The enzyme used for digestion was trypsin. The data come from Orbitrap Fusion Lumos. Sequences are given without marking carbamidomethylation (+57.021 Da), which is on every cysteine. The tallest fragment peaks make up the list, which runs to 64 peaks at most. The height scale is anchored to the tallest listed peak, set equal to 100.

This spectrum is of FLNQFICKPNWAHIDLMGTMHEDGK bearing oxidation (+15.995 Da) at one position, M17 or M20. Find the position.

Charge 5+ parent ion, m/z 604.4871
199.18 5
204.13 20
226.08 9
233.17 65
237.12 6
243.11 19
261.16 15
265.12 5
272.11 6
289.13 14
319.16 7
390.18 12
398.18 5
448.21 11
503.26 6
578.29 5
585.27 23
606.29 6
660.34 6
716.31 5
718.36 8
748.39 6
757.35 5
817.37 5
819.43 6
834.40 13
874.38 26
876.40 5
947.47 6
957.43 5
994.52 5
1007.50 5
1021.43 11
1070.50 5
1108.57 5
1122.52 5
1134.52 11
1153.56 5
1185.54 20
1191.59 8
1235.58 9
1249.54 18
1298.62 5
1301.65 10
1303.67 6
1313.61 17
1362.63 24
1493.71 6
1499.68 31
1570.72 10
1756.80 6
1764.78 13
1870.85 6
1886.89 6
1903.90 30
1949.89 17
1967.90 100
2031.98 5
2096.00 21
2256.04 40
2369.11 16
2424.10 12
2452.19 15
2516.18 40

Site assignment: M17 (FLNQFICKPNWAHIDLM(ox)GTMHEDGK). Placement on M17 fits y6 at 716.31, y7 at 817.37 and y8 at 874.38; placement on M20 does not.

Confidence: 0.99
Peak assignments:
204.13 y2
233.17 a2
243.11 NQ internal
261.16 b2
289.13 CK internal
319.16 y3
390.18 NQF internal
398.18 PNW internal
448.21 y4
503.26 b4
585.27 y5
606.29 PNWAH internal
716.31 y6
817.37 y7
874.38 y8
957.43 y9-CH4SO
1021.43 y9
1070.50 y10-CH4SO
1134.52 y10
1185.54 y11-CH4SO
1249.54 y11
1298.62 y12-CH4SO
1313.61 y22-H2O++
1362.63 y12
1499.68 y13
1570.72 y14
1756.80 y15
1870.85 y16
1903.90 y17-CH4SO
1949.89 y17-H2O
1967.90 y17
2096.00 y18
2256.04 y19
2369.11 y20
2452.19 y21-CH4SO
2516.18 y21